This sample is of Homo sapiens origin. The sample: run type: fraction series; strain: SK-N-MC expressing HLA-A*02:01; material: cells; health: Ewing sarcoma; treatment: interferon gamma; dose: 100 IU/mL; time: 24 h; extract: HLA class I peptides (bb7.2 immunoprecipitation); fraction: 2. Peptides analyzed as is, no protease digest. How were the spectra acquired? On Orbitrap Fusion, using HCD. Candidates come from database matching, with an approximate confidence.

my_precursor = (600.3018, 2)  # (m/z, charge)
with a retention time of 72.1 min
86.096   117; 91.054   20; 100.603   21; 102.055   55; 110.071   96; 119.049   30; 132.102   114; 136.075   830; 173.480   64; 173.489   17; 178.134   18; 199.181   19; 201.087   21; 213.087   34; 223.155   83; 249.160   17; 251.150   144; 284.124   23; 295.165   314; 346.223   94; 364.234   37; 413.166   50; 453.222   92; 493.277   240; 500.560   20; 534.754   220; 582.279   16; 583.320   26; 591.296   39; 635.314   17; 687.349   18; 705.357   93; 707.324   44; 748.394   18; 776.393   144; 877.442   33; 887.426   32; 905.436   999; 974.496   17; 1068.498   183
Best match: HLLEPDAEYL, probability 99%
Theoretical neutral mass: 1198.5870 Da | Mass error: +1.7 ppm | Bond coverage: 7 of 9 | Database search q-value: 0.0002 | From protein: Large ribosomal subunit protein mL38 (MRPL38, Q96DV4) | Protein positions: 224-233 | Protein's organism: Homo sapiens | Neutral mass: 1198.589 Da
Assigned peaks:
905.436: b8
136.075: imm. Y
295.165: y2
493.277: b4
534.754: b9(2+)
1068.498: b9
251.150: b2
776.393: b7
86.096: imm. L/I
132.102: y1
110.071: imm. H
346.223: b3-H2O
705.357: b6
453.222: b8(2+)
223.155: a2
102.055: imm. E
413.166: internal EPDA
707.324: y6
591.296: prec-H2O(2+)
364.234: b3
213.087: internal PD
877.442: a8
887.426: b8-H2O
284.124: internal PDA
201.087: internal AE
687.349: b6-H2O
748.394: a7